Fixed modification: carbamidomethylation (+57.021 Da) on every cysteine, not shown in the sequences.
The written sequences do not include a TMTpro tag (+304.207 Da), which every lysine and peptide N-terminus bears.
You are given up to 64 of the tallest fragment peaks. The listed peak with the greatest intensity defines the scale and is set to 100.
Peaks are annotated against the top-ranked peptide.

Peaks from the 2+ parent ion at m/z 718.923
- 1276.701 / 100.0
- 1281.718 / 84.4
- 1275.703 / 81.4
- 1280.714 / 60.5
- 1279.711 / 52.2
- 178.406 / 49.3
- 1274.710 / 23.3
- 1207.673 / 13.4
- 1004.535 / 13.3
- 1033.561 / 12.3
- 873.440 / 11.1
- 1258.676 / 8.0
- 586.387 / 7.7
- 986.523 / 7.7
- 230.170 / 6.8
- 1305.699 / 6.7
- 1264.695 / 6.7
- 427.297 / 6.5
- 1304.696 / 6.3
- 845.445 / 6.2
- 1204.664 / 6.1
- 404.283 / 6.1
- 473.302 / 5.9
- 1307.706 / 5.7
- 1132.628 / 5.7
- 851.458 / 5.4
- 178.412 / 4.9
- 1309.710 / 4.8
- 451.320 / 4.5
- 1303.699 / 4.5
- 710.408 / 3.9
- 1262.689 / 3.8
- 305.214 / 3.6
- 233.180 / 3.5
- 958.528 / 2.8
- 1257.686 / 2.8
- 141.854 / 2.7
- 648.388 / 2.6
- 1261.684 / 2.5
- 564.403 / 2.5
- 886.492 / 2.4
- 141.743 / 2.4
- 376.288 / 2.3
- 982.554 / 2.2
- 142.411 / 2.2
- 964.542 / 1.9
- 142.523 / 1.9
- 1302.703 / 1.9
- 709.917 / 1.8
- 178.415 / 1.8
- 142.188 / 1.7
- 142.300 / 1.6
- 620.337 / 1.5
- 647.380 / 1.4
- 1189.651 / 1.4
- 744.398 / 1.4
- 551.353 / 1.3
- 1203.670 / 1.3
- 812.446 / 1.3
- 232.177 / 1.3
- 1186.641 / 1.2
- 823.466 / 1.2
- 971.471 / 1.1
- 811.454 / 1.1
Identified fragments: 451.32 is y1 | 564.40 is y2 | 886.49 is y5 | 1033.56 is y6 | 404.28 is b1 | 551.35 is b2 | 873.44 is b5 | 986.52 is b6 | 811.45 is y4-H2O | 812.45 is y4-NH3 | 376.29 is a1 | 845.45 is a5 | 958.53 is a6 | 709.92 is prec-H2O²⁺ | 710.41 is prec-NH3²⁺ | 305.21 is cleaved tag
Proposed peptides:
#1 VFGNEIK + a sodium ion in place of a proton (+21.982 Da) (site open) - doubtful
Neutral mass: 1435.831 Da

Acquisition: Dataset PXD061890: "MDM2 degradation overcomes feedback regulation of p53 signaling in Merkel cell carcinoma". Sample origin: Homo sapiens. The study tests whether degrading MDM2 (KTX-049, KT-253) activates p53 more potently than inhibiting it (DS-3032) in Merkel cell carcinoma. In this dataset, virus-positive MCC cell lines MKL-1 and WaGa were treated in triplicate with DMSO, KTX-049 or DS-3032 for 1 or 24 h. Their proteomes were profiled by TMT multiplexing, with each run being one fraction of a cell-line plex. Protease used: trypsin. Acquisition: HCD on Orbitrap Fusion Lumos.